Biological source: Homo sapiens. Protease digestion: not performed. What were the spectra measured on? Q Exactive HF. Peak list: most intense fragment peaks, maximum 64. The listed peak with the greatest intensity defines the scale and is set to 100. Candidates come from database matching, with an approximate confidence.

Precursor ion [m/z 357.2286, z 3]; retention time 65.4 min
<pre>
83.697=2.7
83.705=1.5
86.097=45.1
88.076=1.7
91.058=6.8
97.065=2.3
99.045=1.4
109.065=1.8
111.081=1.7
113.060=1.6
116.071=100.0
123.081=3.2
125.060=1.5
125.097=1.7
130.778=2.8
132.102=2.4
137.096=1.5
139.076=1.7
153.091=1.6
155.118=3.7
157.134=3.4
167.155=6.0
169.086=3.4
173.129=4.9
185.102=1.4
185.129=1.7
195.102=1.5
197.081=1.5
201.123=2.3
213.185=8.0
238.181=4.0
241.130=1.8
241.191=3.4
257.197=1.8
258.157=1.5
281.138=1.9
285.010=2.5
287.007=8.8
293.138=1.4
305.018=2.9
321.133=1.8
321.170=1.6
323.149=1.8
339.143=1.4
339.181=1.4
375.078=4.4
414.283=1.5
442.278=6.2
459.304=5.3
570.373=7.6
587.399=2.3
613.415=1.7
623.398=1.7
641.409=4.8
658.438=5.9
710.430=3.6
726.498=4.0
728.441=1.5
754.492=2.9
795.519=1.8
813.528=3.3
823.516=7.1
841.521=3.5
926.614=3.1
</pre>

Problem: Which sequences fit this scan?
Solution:
1. TRLAKALSLP | confident

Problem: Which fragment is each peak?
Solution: 86.10: immonium L/I | 116.07: y1 | 157.13: internal-LA-CO | 173.13: internal-LS-CO | 185.13: internal-LA | 201.12: internal-LS | 241.13: b2-NH3 | 258.16: b2 | 414.28: a4 | 442.28: b4 | 570.37: b5 | 613.42: a6 | 623.40: b6-H2O | 641.41: b6 | 726.50: a7 | 754.49: b7 | 813.53: a8 | 823.52: b8-H2O | 841.52: b8

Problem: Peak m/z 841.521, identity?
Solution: The peak at m/z 841.521 comes from b8, that is, the first 8 residues (TRLAKALS), charge 1+.

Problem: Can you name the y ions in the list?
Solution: y1.

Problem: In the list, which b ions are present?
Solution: b2, b4, b5, b6, b7 and b8.

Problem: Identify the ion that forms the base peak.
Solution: m/z 116.071 is labelled y1, which refers to the last residue (P), charge 1+.